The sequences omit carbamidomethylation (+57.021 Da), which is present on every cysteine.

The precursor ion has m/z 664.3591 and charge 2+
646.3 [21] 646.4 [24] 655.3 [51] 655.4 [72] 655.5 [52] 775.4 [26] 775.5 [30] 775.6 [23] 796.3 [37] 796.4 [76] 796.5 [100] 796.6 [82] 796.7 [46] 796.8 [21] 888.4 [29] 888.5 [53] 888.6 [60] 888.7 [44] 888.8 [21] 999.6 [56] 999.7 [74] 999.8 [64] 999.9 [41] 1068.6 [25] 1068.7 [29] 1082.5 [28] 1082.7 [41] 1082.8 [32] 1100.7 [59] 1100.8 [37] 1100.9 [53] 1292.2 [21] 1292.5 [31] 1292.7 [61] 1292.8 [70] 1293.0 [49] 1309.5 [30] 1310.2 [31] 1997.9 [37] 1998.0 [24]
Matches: {"PDNILETGIDIK": "85%", "something else": "15%"}
Mods: none; Mass error: +0.4 ppm; Share of listed intensity explained: 12%; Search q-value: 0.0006; Source protein: Chromosome partition protein Smc (smc, A0AAE2EHZ2); Residues: 867-878; Neutral mass: 1326.704 Da; Order taken from the database: P1-I4, T7-D10, I11-K12
Labelled peaks: 646.4 -> y6 | 775.5 -> y7 | 888.6 -> y8 | 1068.7 -> b10 | 655.4 -> p-H2O 2+

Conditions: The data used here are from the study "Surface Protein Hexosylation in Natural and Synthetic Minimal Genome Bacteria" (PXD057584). Species listed for the study: Mycoplasmoides genitalium G37 and Mycoplasma mycoides subsp. capri str. GM12. Experimental condition: strain: JCVI-Syn3A; material: membrane-enriched cell fraction; genotype: synthetic minimal genome; medium: SP4 medium with 3 mg/mL maltose; time: stationary phase; extract: trypsin/Lys-C digest, C18 cleanup. Enzyme used for proteolysis: trypsin. Instrument of acquisition: LTQ Orbitrap Velos Pro. Fragment masses are of low resolution, good to about 0.5 m/z.